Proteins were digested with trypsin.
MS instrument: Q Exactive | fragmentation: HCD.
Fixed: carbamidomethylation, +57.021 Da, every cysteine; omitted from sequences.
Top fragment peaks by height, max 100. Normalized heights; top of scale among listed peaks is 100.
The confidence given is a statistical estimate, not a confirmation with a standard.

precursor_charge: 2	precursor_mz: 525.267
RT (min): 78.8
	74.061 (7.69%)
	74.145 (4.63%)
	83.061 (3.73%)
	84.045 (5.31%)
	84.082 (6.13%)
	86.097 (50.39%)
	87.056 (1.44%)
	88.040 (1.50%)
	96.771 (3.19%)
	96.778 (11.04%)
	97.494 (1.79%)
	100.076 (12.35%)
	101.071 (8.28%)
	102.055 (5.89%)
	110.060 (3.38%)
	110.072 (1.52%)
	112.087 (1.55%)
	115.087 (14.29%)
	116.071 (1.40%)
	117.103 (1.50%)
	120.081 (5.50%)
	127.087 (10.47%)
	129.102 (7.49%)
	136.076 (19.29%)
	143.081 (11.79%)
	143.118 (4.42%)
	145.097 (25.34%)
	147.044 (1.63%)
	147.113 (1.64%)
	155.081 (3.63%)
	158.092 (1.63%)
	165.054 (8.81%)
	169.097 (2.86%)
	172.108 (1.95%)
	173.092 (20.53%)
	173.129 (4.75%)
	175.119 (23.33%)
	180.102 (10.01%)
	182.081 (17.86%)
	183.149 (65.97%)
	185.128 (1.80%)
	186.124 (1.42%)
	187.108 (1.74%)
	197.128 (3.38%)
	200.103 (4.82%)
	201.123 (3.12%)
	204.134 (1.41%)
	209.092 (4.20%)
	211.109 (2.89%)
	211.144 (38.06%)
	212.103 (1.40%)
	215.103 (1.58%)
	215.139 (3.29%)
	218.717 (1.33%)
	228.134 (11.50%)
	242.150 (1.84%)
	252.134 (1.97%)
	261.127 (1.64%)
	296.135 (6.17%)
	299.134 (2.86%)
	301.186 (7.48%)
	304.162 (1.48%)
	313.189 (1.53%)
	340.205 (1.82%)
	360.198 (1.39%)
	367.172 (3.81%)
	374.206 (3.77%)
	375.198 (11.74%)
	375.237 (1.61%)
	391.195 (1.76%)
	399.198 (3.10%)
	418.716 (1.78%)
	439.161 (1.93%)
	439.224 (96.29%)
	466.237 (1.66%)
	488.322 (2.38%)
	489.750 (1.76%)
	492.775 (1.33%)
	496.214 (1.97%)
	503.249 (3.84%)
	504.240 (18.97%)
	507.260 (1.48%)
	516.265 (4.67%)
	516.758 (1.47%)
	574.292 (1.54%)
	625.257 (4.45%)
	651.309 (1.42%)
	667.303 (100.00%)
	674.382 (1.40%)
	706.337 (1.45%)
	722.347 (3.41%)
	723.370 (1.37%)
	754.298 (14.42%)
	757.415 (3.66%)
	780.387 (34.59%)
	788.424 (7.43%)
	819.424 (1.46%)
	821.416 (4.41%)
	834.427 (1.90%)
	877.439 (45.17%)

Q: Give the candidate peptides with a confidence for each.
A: ATPLYEAER, 99%

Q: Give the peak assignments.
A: 74.061 = immonium T | 84.045 = immonium E-H2O | 86.097 = immonium L/I | 102.055 = immonium E | 112.087 = immonium R-NH3 | 136.076 = immonium Y | 145.097 = a(2) | 155.081 = b(2)-H2O | 158.092 = y(1)-NH3 | 173.092 = b(2) | 175.119 = y(1) | 183.149 = internal-PL-CO | 211.144 = internal-PL | 242.150 = a(3) | 252.134 = b(3)-H2O | 304.162 = y(2) | 374.206 = internal-PLY | 375.198 = y(3) | 439.224 = y(7)++ | 489.750 = y(8)++ | 503.249 = internal-PLYE | 504.240 = y(4) | 516.265 = p-H2O++ | 516.758 = p-NH3++ | 667.303 = y(5) | 780.387 = y(6) | 877.439 = y(7)

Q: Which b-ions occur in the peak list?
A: b2.

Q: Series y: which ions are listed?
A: y1, y2, y3, y4, y5, y6, y7 and y8.

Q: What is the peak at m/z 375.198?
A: Identity of m/z 375.198: y(3) - the last 3 residues (AER), charge 1+.

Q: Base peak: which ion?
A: The ion observed at m/z 667.303 is y(5). It represents the last 5 residues (YEAER), charge 1+.